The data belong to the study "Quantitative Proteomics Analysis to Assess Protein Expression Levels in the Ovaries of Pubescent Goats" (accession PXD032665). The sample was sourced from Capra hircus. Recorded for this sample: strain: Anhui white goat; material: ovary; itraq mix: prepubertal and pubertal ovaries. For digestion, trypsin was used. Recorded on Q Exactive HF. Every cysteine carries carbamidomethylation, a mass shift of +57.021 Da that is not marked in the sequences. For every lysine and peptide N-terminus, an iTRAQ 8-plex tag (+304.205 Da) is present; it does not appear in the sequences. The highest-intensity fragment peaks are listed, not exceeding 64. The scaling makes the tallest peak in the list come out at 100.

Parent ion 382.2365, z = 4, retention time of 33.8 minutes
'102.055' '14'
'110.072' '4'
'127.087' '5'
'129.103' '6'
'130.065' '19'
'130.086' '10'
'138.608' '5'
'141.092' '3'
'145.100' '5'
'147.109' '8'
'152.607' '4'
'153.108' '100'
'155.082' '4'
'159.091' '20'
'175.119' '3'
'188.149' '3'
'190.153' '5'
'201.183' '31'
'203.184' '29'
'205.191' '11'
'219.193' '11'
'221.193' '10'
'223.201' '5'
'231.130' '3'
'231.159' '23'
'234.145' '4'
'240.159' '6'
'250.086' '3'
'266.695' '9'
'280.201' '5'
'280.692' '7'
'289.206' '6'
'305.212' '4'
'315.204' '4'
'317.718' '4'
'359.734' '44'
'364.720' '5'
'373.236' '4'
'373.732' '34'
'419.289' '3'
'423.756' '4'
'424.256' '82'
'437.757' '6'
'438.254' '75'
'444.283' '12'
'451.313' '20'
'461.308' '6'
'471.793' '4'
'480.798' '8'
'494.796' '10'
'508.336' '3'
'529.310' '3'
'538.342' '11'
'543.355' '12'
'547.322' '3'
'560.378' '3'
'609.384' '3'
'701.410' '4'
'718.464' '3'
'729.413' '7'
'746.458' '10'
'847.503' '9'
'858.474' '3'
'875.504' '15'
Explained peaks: 102.055 is imm. E, 159.091 is imm. W, 231.159 is b1²⁺, 280.692 is b2²⁺, 305.212 is cleaved tag, 364.720 is b3-H2O²⁺, 373.732 is b3²⁺, 438.254 is b4²⁺, 451.313 is y1, 461.308 is b1, 494.796 is b5²⁺, 529.310 is b6-H2O²⁺, 538.342 is y2, 543.355 is b2-NH3, 560.378 is b2, 718.464 is a3, 746.458 is b3, 847.503 is a4, 858.474 is b4-NH3, 875.504 is b4
Hits: {"RVWELSK": "secure, 99%"}
Modifications: only the fixed ones | Error: -4.5 ppm | Explained intensity: 36% | Backbone bonds with an ion: 6 of 6 | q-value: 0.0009 | Neutral mass: 1524.917 Da